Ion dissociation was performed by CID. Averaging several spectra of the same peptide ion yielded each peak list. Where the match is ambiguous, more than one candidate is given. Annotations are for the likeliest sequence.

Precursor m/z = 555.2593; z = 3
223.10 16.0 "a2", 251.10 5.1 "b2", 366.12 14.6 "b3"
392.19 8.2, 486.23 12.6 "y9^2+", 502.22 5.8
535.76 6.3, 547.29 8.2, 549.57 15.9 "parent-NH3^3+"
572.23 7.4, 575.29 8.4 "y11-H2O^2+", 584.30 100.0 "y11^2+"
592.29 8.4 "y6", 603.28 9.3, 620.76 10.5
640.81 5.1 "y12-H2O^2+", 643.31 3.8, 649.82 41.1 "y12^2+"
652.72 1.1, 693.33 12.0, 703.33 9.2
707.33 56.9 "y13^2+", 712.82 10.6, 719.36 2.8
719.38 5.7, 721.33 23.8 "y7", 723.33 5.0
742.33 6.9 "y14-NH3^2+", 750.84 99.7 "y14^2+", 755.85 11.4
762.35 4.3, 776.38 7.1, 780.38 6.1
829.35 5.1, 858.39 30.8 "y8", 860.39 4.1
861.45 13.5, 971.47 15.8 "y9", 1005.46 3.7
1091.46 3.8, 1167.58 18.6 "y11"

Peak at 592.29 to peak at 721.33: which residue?
A residue mass of 129.04, that of glutamate (E), matches the observed gap of 129.04.

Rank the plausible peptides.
{"YSDMPVLHEAESGTK": "very strong, 99%"}

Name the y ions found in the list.
y6, y7, y8, y9, y11, y12, y13 and y14.